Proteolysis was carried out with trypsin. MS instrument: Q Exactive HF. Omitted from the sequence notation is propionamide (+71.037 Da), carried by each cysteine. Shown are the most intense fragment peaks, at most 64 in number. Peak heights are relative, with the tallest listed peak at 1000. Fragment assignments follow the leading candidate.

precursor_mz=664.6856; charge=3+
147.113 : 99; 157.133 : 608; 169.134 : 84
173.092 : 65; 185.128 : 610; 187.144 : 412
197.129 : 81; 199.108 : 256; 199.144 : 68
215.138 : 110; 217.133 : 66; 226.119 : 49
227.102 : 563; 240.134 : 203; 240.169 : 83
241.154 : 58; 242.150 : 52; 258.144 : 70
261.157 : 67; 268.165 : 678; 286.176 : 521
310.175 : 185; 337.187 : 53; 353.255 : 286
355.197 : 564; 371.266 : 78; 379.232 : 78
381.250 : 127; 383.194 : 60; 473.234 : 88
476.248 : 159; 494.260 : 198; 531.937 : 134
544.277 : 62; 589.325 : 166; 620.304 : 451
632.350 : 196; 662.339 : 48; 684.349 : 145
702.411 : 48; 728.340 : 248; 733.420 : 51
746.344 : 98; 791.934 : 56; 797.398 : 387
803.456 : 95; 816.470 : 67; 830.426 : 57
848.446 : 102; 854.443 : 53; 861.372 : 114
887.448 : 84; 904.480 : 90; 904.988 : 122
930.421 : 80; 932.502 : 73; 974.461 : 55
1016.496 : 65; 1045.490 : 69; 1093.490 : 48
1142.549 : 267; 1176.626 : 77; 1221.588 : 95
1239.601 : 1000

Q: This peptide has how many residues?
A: Its length is 17 residues.

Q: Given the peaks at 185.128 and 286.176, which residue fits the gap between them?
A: Between the peaks lies a gap of 101.048, matching threonine (T), for which the residue mass is 101.048.

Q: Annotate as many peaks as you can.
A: 147.113: y1 +K, 310.175: y2 +Y, 473.234: y3 +Y, 544.277: y4 +A, 746.344: y5 +W[+15.9949], 861.372: y6 +D, 974.461: y7 +I, 1045.490: y8 +A, 1142.549: y9 +P, 1239.601: y10 +P, 620.304: y10^2, 684.349: y11^2 +K, 797.398: y13^2 +PE, 185.128: b2 +LA, 286.176: b3 +T, 1221.588: y10-H2O, 268.165: b3-H2O, 381.250: b4-H2O, 157.133: a2, 173.092: int(AT), 187.144: int(TL-CO), 197.129: int(TL-H2O), 199.108: int(PE-CO), 215.138: int(TL), 227.102: int(PE), 240.134: int(EK-H2O), 258.144: int(EK), 337.187: int(PEK-H2O), 355.197: int(PEK), 379.232: int(PPAI), 494.260: int(PPAID)

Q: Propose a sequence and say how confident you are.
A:
1) LATLPEKPPAIDW[+15.9949]AYYK (0.90)

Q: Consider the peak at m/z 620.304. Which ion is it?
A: That peak, m/z 620.304, is y10^2: the last 10 residues (PPAIDWAYYK), charge 2+.

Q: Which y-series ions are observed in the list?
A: y1, y2, y3, y4, y5, y6, y7, y8, y9, y10, y11 and y13.